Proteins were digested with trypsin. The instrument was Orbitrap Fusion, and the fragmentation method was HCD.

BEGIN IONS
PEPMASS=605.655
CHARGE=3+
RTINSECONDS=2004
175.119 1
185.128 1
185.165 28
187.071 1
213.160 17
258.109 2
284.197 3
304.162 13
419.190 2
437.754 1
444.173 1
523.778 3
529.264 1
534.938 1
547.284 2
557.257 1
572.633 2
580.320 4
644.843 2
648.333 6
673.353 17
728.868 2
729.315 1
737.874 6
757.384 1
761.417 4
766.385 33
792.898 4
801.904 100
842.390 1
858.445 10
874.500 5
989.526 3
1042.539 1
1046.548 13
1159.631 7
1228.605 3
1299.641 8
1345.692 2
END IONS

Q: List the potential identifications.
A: VLAGEGELGDLLTKDER
Match confidence: 0.99

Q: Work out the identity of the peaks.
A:
| m/z | ion |
|---|---|
| 175.119 | y1 |
| 304.162 | y2 |
| 419.190 | y3 |
| 547.284 | y4 |
| 648.333 | y5 |
| 761.417 | y6 |
| 874.500 | y7 |
| 437.754 | y7++ |
| 989.526 | y8 |
| 1046.548 | y9 |
| 523.778 | y9++ |
| 1159.631 | y10 |
| 580.320 | y10++ |
| 644.843 | y11++ |
| 1345.692 | y12 |
| 673.353 | y12++ |
| 737.874 | y13++ |
| 766.385 | y14++ |
| 801.904 | y15++ |
| 534.938 | y15+++ |
| 858.445 | y16++ |
| 572.633 | y16+++ |
| 213.160 | b2 |
| 284.197 | b3 |
| 728.868 | y13-H2O++ |
| 757.384 | y14-H2O++ |
| 792.898 | y15-H2O++ |
| 185.165 | a2 |
| 185.128 | internal LA |
| 187.071 | internal GE |
| 258.109 | internal AGE |